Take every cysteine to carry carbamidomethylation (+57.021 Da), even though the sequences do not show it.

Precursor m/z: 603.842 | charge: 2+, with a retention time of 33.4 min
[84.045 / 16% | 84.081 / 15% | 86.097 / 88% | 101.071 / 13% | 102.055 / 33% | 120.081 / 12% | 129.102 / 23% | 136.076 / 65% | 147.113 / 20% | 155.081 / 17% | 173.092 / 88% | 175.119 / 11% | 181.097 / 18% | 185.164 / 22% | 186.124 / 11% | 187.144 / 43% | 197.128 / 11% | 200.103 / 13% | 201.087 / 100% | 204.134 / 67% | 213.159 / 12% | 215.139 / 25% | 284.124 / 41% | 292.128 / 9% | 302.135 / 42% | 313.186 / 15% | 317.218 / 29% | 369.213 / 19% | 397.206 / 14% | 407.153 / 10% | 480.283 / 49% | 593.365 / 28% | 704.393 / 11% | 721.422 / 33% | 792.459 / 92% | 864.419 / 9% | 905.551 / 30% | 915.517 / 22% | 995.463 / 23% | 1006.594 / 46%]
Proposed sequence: AETLAQIYLGK
Reliability: confident
PTMs: none; Formula: C55H91N13O17; Share of listed intensity explained: 85%; Bonds covered: 9 of 10; From protein: Dimethyladenosine transferase 2, mitochondrial (TFB2M, Q9H5Q4); Protein positions: 81-91; Species: Homo sapiens; Order not shown by the fragments: A1-E2
Peak annotations: E-H2O immonium = 84.045; K-NH3 immonium = 84.081; L/I immonium = 86.097; Q immonium = 101.071; E immonium = 102.055; y1-H2O = 129.102; Y immonium = 136.076; y1 = 147.113; a2 = 173.092; y2-H2O = 186.124; int(TL-CO) = 187.144; int(TL-H2O) = 197.128; int(AQ) = 200.103; b2 = 201.087; y2 = 204.134; int(TL) = 215.139; b3-H2O = 284.124; b3 = 302.135; int(LAQ) = 313.186; y3 = 317.218; b4-H2O = 397.206; y4 = 480.283; y5 = 593.365; y6-NH3 = 704.393; y6 = 721.422; y7 = 792.459; y8 = 905.551; y9 = 1006.594

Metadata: Species of origin: Homo sapiens. How were the ions fragmented? By HCD.